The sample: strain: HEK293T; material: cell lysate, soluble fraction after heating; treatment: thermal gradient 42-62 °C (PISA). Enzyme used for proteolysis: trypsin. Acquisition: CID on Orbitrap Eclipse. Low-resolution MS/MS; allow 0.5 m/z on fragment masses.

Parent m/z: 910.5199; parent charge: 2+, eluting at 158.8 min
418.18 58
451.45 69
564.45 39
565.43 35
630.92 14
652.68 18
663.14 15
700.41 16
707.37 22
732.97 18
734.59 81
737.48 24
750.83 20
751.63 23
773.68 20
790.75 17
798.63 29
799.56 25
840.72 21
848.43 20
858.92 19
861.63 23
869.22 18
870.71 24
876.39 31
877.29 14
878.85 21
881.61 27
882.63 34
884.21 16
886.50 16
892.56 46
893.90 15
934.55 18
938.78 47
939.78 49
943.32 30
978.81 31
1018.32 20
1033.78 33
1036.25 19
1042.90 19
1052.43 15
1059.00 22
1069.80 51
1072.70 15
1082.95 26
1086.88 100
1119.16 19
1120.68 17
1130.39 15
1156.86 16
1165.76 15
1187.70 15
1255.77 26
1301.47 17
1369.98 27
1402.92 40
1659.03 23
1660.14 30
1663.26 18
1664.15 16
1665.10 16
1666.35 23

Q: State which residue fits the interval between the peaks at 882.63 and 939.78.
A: Spacing 57.15 -> glycine (G), residue mass 57.02.

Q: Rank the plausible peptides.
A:
* (+304.21)-IFSVMGFPADK(+304.21) (0.99)

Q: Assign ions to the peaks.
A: y1 (451.45) | y4 (734.59) | y5 (881.61) | y6 (938.78) | y7 (1069.80) | y9 (1255.77) | y10 (1402.92) | b1 (418.18) | b3 (652.68) | b4 (751.63) | b5 (882.63) | b6 (939.78) | b7 (1086.88) | b10 (1369.98) | b8-18 (1165.76)

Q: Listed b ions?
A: b1, b3, b4, b5, b6, b7 and b10.

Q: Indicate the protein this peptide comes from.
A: Cyclin-dependent kinase 19 (CDK19, Q9BWU1), residues 255 to 265.